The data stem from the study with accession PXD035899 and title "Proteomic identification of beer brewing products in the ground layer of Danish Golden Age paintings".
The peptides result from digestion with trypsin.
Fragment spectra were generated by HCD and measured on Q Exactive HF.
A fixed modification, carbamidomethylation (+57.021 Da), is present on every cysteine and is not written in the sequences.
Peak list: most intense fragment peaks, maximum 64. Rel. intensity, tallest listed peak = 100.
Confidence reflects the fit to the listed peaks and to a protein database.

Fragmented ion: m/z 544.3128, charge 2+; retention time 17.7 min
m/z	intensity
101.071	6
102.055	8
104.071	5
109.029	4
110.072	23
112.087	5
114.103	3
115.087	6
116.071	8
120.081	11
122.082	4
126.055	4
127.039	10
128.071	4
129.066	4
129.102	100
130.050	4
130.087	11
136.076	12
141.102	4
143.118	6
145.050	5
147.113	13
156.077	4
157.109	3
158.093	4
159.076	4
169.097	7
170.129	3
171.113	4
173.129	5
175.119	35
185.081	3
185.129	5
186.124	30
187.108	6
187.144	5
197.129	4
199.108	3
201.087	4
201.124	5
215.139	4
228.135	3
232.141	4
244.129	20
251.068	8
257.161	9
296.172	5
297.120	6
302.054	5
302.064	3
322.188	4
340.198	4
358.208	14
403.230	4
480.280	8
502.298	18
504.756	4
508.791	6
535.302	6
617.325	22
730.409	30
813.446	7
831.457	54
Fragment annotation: a2 101.071; Imm-E 102.055; Imm-R-NH3 112.087; b2 129.066; y1-H2O 157.109; y1-NH3 158.093; y1 175.119; b3 257.161; b4-H2O 340.198; b4 358.208; y3 403.230; y8++ 480.280; y4 502.298; y9++ 508.791; p-H2O++ 535.302; y5 617.325; y6 730.409; y7-H2O 813.446; y7 831.457
Top hit: AGKTLDVVER
Posterior probability: 0.99
Calculated mass: 1086.6033 Da
Error: +7.1 ppm
Matched intensity: 39%
Backbone bonds with an ion: 8 of 9
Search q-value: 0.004
Taxon: Saccharomyces cerevisiae
Neutral mass: 1086.611 Da